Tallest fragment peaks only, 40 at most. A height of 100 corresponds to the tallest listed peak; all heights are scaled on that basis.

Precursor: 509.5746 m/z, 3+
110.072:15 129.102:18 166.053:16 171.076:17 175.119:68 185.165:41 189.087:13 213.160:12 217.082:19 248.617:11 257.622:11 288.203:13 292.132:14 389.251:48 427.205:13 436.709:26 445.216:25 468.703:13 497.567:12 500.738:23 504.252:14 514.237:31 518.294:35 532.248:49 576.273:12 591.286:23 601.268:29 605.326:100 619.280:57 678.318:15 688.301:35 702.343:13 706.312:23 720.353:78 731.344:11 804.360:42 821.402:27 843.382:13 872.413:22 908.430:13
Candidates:
1. RNSSSSSTDSETLR | 99%
Molecular formula: C57H99N21O28
Theoretical neutral mass: 1525.6968 Da
Precursor error: +3.4 ppm
Share of listed intensity explained: 72%
Source protein: Synaptotagmin-like protein 2 (SYTL2, Q9HCH5)
Residues: 275-288
Order not fixed by the main ion series: R1-S4
Assigned peaks:
110.072 15 unassigned
129.102 18 unassigned
166.053 16 unassigned
171.076 17 internal-ST-H2O
175.119 68 y1
185.165 41 unassigned
189.087 13 internal-ST
213.160 12 unassigned
217.082 19 internal-TD
248.617 11 unassigned
257.622 11 b5-H2O^2
288.203 13 y2
292.132 14 unassigned
389.251 48 y3
427.205 13 b4-H2O
436.709 26 unassigned
445.216 25 b4
468.703 13 unassigned
497.567 12 unassigned
500.738 23 unassigned
504.252 14 a5
514.237 31 b5-H2O
518.294 35 y4
532.248 49 b5
576.273 12 unassigned
591.286 23 a6
601.268 29 b6-H2O
605.326 100 y5
619.280 57 b6
678.318 15 a7
688.301 35 b7-H2O
702.343 13 y6-H2O
706.312 23 b7
720.353 78 y6
731.344 11 unassigned
804.360 42 unassigned
821.402 27 y7
843.382 13 unassigned
872.413 22 unassigned
908.430 13 y8

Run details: Species of origin: Homo sapiens. Recorded for this sample: material: colorectal tissue, microdissected cells (FFPE); clinical group: adenoma. Peptides were generated by digestion with trypsin. Note that fragmentation was by HCD.